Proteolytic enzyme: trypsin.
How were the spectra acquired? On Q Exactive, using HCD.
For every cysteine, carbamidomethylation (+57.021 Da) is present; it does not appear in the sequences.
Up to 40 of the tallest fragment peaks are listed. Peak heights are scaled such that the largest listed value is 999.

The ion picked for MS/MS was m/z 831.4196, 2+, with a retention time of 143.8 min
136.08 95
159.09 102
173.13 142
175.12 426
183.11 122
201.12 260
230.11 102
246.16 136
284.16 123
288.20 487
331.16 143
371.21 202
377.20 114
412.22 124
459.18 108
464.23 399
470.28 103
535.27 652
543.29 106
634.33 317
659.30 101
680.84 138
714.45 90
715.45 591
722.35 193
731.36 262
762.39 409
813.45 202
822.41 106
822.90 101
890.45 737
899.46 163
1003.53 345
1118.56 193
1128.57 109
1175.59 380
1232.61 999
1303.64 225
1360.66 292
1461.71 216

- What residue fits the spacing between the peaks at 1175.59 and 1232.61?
  A gap of 57.02 fits glycine (G), residue mass 57.02.

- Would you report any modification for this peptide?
  None to report.

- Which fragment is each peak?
  175.12 is y1 +R, 246.16 is y2 +A, 377.20 is y3 +M, 464.23 is y4 +S, 535.27 is y5 +A, 634.33 is y6 +V, 762.39 is y7 +Q, 890.45 is y8 +Q, 1003.53 is y9 +I, 1118.56 is y10 +D, 1175.59 is y11 +G, 1232.61 is y12 +G, 1303.64 is y13 +A, 1360.66 is y14 +G, 680.84 is y14++, 1461.71 is y15 +T, 731.36 is y15++, 201.12 is b2 +VT, 659.30 is b8, 722.35 is y15-H2O++, 183.11 is b2-H2O, 284.16 is b3-H2O, 412.22 is b5-H2O, 173.13 is a2, 822.41 is p-H2O++, 822.90 is p-NH3++, 230.11 is int. TGA, 331.16 is int. TTGA

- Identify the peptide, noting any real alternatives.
  VTTGAGGDIQQVASMAR
Match confidence: 99%

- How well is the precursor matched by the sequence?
  The expected m/z is 831.4174, making the error +2.6 ppm.

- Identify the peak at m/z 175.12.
  m/z: 175.12 | Ion: y1 | Description: the last residue (R), charge 1+

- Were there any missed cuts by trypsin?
  There are none.

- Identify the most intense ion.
  m/z 1232.61 represents y12, namely the last 12 residues (GGDIQQVASMAR), charge 1+.